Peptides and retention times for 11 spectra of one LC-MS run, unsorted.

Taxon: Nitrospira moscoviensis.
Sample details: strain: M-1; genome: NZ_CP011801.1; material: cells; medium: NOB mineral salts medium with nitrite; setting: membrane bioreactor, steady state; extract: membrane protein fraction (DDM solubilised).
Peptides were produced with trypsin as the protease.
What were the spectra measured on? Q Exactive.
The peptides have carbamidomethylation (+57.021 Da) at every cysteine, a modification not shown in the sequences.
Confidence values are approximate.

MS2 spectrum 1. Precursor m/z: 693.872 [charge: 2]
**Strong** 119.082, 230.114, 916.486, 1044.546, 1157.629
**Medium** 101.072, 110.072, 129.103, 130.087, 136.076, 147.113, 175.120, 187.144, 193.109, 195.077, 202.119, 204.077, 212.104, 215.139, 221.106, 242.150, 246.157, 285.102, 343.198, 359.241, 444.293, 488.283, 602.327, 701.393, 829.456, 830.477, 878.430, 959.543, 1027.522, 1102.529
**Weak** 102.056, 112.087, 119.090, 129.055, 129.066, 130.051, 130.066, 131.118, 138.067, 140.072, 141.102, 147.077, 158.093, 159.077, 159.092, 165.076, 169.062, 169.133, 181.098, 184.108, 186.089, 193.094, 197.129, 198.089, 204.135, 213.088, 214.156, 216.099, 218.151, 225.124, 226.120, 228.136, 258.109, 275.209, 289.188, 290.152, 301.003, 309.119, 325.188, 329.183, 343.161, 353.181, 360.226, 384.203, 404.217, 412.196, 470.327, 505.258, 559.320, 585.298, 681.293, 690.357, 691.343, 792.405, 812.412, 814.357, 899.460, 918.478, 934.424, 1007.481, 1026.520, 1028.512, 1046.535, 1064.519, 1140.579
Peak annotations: 175.120 (y(1)) | 246.157 (y(2)) | 359.241 (y(3)) | 488.283 (y(4)) | 602.327 (y(5)) | 701.393 (y(6)) | 829.456 (y(7)) | 916.486 (y(8)) | 1044.546 (y(9)) | 1157.629 (y(10)) | 230.114 (b(2)) | 343.198 (b(3)) | 899.460 (b(8)) | 1028.512 (b(9)) | 158.093 (y(1)-NH3) | 585.298 (y(5)-NH3) | 1027.522 (y(9)-NH3) | 212.104 (b(2)-H2O) | 213.088 (b(2)-NH3) | 325.188 (b(3)-H2O) | 202.119 (a(2)) | 198.089 (int(QS-H2O)) | 214.156 (int(QL-CO)) | 216.099 (int(QS)) | 228.136 (int(QV)) | 242.150 (int(QL)) | 329.183 (int(LQS)) | 343.161 (int(VNE)) | 101.072 (Q immonium) | 102.056 (E immonium) | 112.087 (R-NH3 immonium)
Best match: TQLQSQVNELAR
Certainty: confident
Apparently also in the isolation window: HM(+15.99)PAGWWTDAAK/2 at m/z 693.82, with 147.113 (y(1)) | 218.151 (y(2)) | 285.102 (b(2)) | 289.188 (y(3)) | 404.217 (y(4)) | 505.258 (y(5)) | 691.343 (y(6)) | 1102.529 (y(10))
RT: 18.5 min

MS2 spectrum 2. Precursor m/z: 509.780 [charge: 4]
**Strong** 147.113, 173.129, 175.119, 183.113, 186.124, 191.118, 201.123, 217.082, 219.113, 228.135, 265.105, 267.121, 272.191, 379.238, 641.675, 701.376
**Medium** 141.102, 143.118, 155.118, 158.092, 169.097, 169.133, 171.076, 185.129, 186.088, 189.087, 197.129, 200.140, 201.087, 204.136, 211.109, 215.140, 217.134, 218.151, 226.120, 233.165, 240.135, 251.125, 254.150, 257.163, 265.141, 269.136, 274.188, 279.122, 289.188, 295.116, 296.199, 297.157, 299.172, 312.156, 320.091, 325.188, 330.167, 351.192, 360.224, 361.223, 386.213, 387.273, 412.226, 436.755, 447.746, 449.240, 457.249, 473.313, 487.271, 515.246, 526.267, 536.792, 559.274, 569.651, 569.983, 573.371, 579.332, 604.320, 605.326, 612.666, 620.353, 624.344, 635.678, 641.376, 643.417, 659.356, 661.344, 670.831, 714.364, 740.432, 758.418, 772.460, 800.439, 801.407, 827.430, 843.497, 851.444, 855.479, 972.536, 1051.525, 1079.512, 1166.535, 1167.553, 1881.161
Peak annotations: 175.119 (y(1)) | 274.188 (y(2)) | 387.273 (y(3)) | 272.191 (y(4)²⁺) | 379.238 (y(6)²⁺) | 436.755 (y(7)²⁺) | 536.792 (y(9)²⁺) | 605.326 (y(10)²⁺) | 569.651 (y(14)³⁺) | 612.666 (y(15)³⁺) | 641.675 (y(16)³⁺) | 201.123 (b(2)) | 330.167 (b(3)) | 158.092 (y(1)-NH3) | 257.163 (y(2)-NH3) | 641.376 (y(5)-NH3) | 855.479 (y(7)-NH3) | 183.113 (b(2)-H2O) | 312.156 (b(3)-H2O) | 173.129 (a(2)) | 569.983 (y(14)³⁺ iso1)
Best match: LSELVREHAEDVDRLVR
Certainty: confident
Apparently also in the isolation window: LNAAGKEAEGILAAAK/3 at m/z 509.62, with 147.113 (y(1)) | 218.151 (y(2)) | 228.135 (b(2)) | 289.188 (y(3)) | 299.172 (b(3)) | 360.224 (y(4)) | 473.313 (y(5)) | 643.417 (y(7)) | 772.460 (y(8)) | 843.497 (y(9)) | 972.536 (y(10))
RT: 22.1 min

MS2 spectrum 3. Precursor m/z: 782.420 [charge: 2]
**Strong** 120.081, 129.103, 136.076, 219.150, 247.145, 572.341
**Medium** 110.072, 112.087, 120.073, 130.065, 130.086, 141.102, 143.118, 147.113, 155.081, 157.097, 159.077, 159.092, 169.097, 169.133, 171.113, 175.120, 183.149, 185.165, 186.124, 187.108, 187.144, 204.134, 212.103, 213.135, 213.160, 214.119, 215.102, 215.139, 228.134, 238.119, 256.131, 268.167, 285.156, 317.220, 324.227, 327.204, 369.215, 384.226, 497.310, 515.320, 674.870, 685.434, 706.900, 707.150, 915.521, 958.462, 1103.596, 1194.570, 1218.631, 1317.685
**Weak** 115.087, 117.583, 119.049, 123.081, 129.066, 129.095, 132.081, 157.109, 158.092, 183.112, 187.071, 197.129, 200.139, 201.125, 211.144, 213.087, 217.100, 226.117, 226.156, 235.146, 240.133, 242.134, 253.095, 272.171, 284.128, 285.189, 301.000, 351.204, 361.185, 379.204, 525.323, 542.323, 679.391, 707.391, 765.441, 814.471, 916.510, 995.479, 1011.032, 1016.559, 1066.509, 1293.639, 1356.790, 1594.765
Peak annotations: 147.113 (y(1)) | 204.134 (y(2)) | 317.220 (y(3)) | 515.320 (y(5)) | 572.341 (y(6)) | 685.434 (y(7)) | 814.471 (y(8)) | 915.521 (y(9)) | 1016.559 (y(10)) | 1103.596 (y(11)) | 1218.631 (y(12)) | 1317.685 (y(13)) | 247.145 (b(2)) | 129.103 (y(1)-H2O) | 130.086 (y(1)-NH3) | 186.124 (y(2)-H2O) | 187.108 (y(2)-NH3) | 497.310 (y(5)-H2O) | 219.150 (a(2)) | 143.118 (int(IG-CO)) | 155.081 (int(GP)) | 171.113 (int(IG)) | 187.144 (int(TI-CO)) | 197.129 (int(TI-H2O)) | 215.102 (int(VD)) | 215.139 (int(TI)) | 238.119 (int(GPT-H2O)) | 256.131 (int(GPT)) | 268.167 (int(IGP)) | 369.215 (int(IGPT)) | 120.081 (F immonium)
Best match: FVVDSTTEIGPTIGK
Certainty: confident
RT: 25.6 min

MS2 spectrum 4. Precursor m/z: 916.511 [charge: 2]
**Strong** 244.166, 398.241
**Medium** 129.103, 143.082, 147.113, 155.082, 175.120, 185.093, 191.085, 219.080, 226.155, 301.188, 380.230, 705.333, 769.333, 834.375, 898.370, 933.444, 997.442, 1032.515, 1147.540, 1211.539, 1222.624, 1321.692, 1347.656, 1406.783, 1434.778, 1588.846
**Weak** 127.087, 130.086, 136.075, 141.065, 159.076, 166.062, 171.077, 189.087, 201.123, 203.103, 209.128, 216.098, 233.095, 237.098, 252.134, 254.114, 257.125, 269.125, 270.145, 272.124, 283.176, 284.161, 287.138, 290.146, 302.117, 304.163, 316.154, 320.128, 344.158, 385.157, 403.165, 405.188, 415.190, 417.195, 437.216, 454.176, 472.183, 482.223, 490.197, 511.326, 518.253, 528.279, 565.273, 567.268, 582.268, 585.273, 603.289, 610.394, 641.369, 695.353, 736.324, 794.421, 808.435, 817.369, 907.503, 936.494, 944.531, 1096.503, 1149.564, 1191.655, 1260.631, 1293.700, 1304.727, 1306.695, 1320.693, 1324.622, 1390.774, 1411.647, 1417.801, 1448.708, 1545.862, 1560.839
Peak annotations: 147.113 (y(1)) | 244.166 (y(2)) | 301.188 (y(3)) | 398.241 (y(4)) | 511.326 (y(5)) | 610.394 (y(6)) | 1191.655 (y(10)) | 1304.727 (y(11)) | 159.076 (b(2)) | 287.138 (b(3)) | 415.190 (b(4)) | 528.279 (b(5)) | 641.369 (b(6)) | 944.531 (b(8)) | 1222.624 (b(10)) | 1321.692 (b(11)) | 1434.778 (b(12)) | 1588.846 (b(14)) | 129.103 (y(1)-H2O) | 130.086 (y(1)-NH3) | 226.155 (y(2)-H2O) | 283.176 (y(3)-H2O) | 284.161 (y(3)-NH3) | 380.230 (y(4)-H2O) | 141.065 (b(2)-H2O) | 269.125 (b(3)-H2O) | 1293.700 (a(11)) | 1406.783 (a(12)) | 907.503 (p-H2O²⁺) | 127.087 (int(PG-CO)) | 155.082 (int(PG)) | 216.098 (int(SQ)) | 252.134 (int(PGP)) | 257.125 (int(QQ)) | 344.158 (int(SQQ)) | 582.268 (int(FRYD)) | 136.075 (Y immonium)
Best match: ASQQIIFRYDVIPGPK
Certainty: confident
Apparently also in the isolation window: SMTTSLDVVEGM(+15.99)QFDR/2 at m/z 916.42, with 175.120 (y(1)) | 219.080 (b(2)) | 290.146 (y(2)) | 320.128 (b(3)) | 437.216 (y(3)) | 565.273 (y(4)) | 736.324 (b(7)) | 769.333 (y(6)) | 898.370 (y(7)) | 997.442 (y(8)) | 1211.539 (y(10)) | 1324.622 (y(11)) | 1411.647 (y(12))
RT: 27.7 min

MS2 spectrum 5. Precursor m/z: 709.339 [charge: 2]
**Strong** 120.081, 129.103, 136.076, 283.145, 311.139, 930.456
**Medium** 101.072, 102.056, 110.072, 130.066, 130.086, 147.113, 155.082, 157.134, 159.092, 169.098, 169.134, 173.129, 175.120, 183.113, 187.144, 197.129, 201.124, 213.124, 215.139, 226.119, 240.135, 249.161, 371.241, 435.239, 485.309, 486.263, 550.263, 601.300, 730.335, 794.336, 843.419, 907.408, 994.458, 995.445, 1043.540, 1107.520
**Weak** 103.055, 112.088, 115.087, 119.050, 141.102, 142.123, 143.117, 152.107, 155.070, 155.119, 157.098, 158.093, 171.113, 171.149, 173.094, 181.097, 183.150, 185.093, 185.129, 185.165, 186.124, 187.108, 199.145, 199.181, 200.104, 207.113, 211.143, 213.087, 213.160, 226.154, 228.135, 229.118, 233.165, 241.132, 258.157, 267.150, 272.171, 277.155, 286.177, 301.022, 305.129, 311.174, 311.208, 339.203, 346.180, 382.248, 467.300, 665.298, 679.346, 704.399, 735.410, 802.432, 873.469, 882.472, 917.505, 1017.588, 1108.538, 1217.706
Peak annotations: 175.120 (y(1)) | 435.239 (y(3)) | 550.263 (y(4)) | 665.298 (y(5)) | 794.336 (y(6)) | 907.408 (y(7)) | 994.458 (y(8)) | 1107.520 (y(9)) | 311.139 (b(2)) | 158.093 (y(1)-NH3) | 258.157 (y(2)-CH4SO) | 305.129 (y(2)-NH3) | 371.241 (y(3)-CH4SO) | 730.335 (y(6)-CH4SO) | 843.419 (y(7)-CH4SO) | 930.456 (y(8)-CH4SO) | 1043.540 (y(9)-CH4SO) | 283.145 (a(2)) | 173.129 (int(LS-CO)) | 183.113 (int(LS-H2O)) | 201.124 (int(LS)) | 229.118 (int(DL)) | 249.161 (int(YL-CO)) | 277.155 (int(YL)) | 102.056 (E immonium) | 112.088 (R-NH3 immonium) | 120.081 (F immonium) | 136.076 (Y immonium)
Best match: FYLSLEDDLM(+15.99)R
Certainty: confident
RT: 31.7 min

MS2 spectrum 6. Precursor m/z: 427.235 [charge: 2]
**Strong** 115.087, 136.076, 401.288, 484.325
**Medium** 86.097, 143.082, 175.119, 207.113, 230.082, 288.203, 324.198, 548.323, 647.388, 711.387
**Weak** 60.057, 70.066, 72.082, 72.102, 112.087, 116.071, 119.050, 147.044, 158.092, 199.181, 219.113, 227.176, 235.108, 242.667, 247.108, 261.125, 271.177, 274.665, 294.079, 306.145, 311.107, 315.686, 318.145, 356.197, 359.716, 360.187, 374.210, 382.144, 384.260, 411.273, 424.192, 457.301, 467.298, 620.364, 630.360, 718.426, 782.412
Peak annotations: 175.119 (y(1)) | 288.203 (y(2)) | 401.288 (y(3)) | 548.323 (y(4)) | 274.665 (y(4)²⁺) | 711.387 (y(5)) | 356.197 (y(5)²⁺) | 143.082 (b(2)) | 306.145 (b(3)) | 158.092 (y(1)-NH3) | 271.177 (y(2)-NH3) | 384.260 (y(3)-NH3) | 484.325 (y(4)-CH4SO) | 242.667 (y(4)-CH4SO²⁺) | 647.388 (y(5)-CH4SO) | 324.198 (y(5)-CH4SO²⁺) | 718.426 (y(6)-CH4SO) | 115.087 (a(2)) | 199.181 (int(LI-CO)) | 207.113 (int(AY-CO)) | 227.176 (int(LI)) | 235.108 (int(AY)) | 261.125 (int(M(+15.99)L)) | 311.107 (int(YM(+15.99))) | 374.210 (int(M(+15.99)LI)) | 382.144 (int(AYM(+15.99))) | 424.192 (int(YM(+15.99)L)) | 86.097 (L/I immonium) | 112.087 (R-NH3 immonium) | 136.076 (Y immonium)
Best match: AAYM(+15.99)LIR
Certainty: confident
RT: 15.9 min

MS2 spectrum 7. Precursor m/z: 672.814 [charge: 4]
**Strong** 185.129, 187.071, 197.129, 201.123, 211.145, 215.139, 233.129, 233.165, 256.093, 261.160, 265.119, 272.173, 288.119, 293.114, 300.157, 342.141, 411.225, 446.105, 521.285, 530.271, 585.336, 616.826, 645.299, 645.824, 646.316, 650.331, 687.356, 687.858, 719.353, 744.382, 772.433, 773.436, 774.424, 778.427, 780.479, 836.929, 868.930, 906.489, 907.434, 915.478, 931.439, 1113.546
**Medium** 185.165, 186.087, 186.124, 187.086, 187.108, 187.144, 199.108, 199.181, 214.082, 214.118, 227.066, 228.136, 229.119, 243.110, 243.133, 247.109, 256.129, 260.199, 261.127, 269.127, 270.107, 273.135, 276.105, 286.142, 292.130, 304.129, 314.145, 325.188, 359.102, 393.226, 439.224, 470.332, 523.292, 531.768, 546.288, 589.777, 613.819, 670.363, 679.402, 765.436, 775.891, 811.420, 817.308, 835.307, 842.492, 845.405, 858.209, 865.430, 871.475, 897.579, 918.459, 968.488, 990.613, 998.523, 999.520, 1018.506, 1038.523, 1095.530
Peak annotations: 393.226 (y(3)) | 521.285 (y(5)) | 650.331 (y(6)) | 778.427 (y(7)) | 915.478 (y(8)) | 531.768 (y(9)²⁺) | 645.824 (y(11)²⁺) | 719.353 (y(12)²⁺) | 775.891 (y(13)²⁺) | 868.930 (y(15)²⁺) | 918.459 (y(16)²⁺) | 646.316 (y(17)³⁺) | 288.119 (b(3)) | 998.523 (y(9)-CH4SO) | 1113.546 (y(10)-CH4SO) | 613.819 (y(11)-CH4SO²⁺) | 687.356 (y(12)-CH4SO²⁺) | 836.929 (y(15)-CH4SO²⁺) | 270.107 (b(3)-H2O) | 835.307 (b(8)-H2O) | 687.858 (y(12)-CH4SO²⁺ iso1)
Best match: TGEYEDGTVGEIFLDM(+15.99)HKEGAAFR
Certainty: confident
RT: 28.6 min

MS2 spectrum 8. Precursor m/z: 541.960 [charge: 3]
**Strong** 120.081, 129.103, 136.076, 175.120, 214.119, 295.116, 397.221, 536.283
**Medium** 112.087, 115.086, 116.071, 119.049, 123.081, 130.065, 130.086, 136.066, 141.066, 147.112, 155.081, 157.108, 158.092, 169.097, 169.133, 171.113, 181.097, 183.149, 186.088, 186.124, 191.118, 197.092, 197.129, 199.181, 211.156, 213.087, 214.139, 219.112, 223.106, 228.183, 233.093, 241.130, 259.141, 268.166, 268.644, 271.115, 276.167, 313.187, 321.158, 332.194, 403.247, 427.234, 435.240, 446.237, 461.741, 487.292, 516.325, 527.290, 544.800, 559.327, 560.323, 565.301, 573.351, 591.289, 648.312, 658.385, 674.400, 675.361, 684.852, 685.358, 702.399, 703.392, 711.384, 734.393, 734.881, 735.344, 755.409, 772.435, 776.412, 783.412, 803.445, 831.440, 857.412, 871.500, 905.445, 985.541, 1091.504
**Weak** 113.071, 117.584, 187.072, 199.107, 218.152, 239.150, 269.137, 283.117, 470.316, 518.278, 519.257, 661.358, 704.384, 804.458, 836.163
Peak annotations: 175.120 (y(1)) | 276.167 (y(2)) | 536.283 (y(4)) | 268.644 (y(4)²⁺) | 397.221 (y(6)²⁺) | 461.741 (y(7)²⁺) | 684.852 (y(11)²⁺) | 734.393 (y(12)²⁺) | 403.247 (b(3)) | 516.325 (b(4)) | 573.351 (b(5)) | 702.399 (b(6)) | 831.440 (b(7)) | 544.800 (b(9)²⁺) | 157.108 (y(1)-H2O) | 158.092 (y(1)-NH3) | 259.141 (y(2)-NH3) | 518.278 (y(4)-H2O) | 519.257 (y(4)-NH3) | 675.361 (y(5)-NH3) | 776.412 (y(6)-NH3) | 905.445 (y(7)-NH3) | 1091.504 (y(9)-NH3) | 239.150 (b(2)-NH3) | 685.358 (b(6)-NH3) | 228.183 (a(2)) | 674.400 (a(6)) | 803.445 (a(7)) | 112.087 (R-NH3 immonium) | 120.081 (F immonium) | 136.076 (Y immonium)
Best match: RVFLGEETRPYTR
Certainty: confident
RT: 15.8 min

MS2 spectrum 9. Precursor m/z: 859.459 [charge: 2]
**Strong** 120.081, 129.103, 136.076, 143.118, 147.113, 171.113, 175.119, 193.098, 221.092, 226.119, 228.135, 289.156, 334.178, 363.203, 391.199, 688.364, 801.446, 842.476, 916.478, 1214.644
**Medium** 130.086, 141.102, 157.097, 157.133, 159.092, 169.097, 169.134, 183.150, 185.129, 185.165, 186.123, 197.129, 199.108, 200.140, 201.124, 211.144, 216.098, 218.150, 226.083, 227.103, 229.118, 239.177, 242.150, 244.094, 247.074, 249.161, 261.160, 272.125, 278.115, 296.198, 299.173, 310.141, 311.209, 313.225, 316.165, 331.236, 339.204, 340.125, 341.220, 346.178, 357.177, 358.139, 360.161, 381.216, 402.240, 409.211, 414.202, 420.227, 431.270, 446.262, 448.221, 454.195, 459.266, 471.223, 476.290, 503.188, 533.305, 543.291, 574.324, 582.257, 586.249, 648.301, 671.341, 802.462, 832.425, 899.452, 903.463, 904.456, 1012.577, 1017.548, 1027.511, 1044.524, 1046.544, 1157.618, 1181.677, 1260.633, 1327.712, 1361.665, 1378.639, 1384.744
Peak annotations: 147.113 (y(1)) | 218.150 (y(2)) | 331.236 (y(3)) | 446.262 (y(4)) | 574.324 (y(5)) | 688.364 (y(6)) | 801.446 (y(7)) | 916.478 (y(8)) | 1044.524 (y(9)) | 1157.618 (y(10)) | 1214.644 (y(11)) | 1327.712 (y(12)) | 1384.744 (y(13)) | 221.092 (b(2)) | 334.178 (b(3)) | 391.199 (b(4)) | 129.103 (y(1)-H2O) | 130.086 (y(1)-NH3) | 200.140 (y(2)-H2O) | 201.124 (y(2)-NH3) | 313.225 (y(3)-H2O) | 671.341 (y(6)-NH3) | 1027.511 (y(9)-NH3) | 316.165 (b(3)-H2O) | 543.291 (b(6)-H2O) | 193.098 (a(2)) | 363.203 (a(4)) | 228.135 (int(GIG)) | 299.173 (int(GIQ)) | 341.220 (int(LGIG)) | 357.177 (int(IQD)) | 358.139 (int(NQD)) | 414.202 (int(GIQD)) | 471.223 (int(QDLN)) | 136.076 (Y immonium)
Best match: GYLGIGIQDLNQDLAK
Certainty: confident
RT: 34.0 min

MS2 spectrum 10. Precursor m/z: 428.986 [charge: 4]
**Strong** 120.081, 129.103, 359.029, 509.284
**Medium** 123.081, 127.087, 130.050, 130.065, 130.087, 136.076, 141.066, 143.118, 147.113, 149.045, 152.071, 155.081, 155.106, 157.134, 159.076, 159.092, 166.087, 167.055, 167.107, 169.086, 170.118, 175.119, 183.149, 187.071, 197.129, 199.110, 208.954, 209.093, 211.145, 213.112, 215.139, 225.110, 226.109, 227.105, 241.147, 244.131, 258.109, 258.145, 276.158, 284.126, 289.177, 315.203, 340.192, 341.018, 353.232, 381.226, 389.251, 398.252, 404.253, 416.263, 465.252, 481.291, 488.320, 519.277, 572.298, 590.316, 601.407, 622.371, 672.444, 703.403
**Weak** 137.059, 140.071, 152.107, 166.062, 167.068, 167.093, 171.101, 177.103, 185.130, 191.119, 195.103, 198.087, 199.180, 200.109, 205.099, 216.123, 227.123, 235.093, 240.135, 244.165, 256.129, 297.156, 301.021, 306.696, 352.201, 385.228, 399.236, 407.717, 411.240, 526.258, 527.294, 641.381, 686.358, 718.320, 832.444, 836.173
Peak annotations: 147.113 (y(1)) | 276.158 (y(2)) | 404.253 (y(3)) | 519.277 (y(4)) | 590.316 (y(5)) | 703.403 (y(6)) | 352.201 (y(6)²⁺) | 832.444 (y(7)) | 465.252 (y(8)²⁺) | 399.236 (b(3)) | 527.294 (b(4)) | 129.103 (y(1)-H2O) | 130.087 (y(1)-NH3) | 258.145 (y(2)-H2O) | 572.298 (y(5)-H2O) | 407.717 (y(7)-H2O²⁺) | 381.226 (b(3)-H2O) | 191.119 (b(3)-H2O²⁺) | 509.284 (b(4)-H2O) | 622.371 (b(5)-H2O) | 215.139 (a(2)) | 284.126 (int(GPE)) | 398.252 (int(LRQ))
Best match: ELRQLSGPELADKEK
Certainty: confident
RT: 14.4 min

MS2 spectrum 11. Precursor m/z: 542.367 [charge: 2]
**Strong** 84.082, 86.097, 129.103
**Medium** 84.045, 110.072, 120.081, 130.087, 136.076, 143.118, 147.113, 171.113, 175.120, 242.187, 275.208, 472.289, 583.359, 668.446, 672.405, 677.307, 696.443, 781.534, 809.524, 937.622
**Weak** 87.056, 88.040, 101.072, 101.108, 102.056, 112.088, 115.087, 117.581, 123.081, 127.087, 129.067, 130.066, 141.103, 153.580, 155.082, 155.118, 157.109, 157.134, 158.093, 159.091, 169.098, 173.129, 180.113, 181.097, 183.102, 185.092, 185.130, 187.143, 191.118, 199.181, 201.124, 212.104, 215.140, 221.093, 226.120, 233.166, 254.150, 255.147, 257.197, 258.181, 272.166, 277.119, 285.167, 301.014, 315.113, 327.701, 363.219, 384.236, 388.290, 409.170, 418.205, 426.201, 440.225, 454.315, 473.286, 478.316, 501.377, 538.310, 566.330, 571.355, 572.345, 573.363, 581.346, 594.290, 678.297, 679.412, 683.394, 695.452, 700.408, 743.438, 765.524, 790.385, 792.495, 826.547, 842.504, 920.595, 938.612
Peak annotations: 147.113 (y(1)) | 275.208 (y(2)) | 388.290 (y(3)) | 501.377 (y(4)) | 454.315 (b(4)) | 583.359 (b(5)) | 696.443 (b(6)) | 809.524 (b(7)) | 937.622 (b(8)) | 129.103 (y(1)-H2O) | 130.087 (y(1)-NH3) | 257.197 (y(2)-H2O) | 258.181 (y(2)-NH3) | 566.330 (b(5)-NH3) | 679.412 (b(6)-NH3) | 792.495 (b(7)-NH3) | 920.595 (b(8)-NH3) | 668.446 (a(6)) | 781.534 (a(7)) | 84.045 (E-H2O immonium) | 84.082 (K-NH3 immonium) | 86.097 (L/I immonium) | 101.108 (K immonium) | 102.056 (E immonium) | 112.088 (R-NH3 immonium)
Best match: RAILEILKK
Certainty: confident
RT: 15.3 min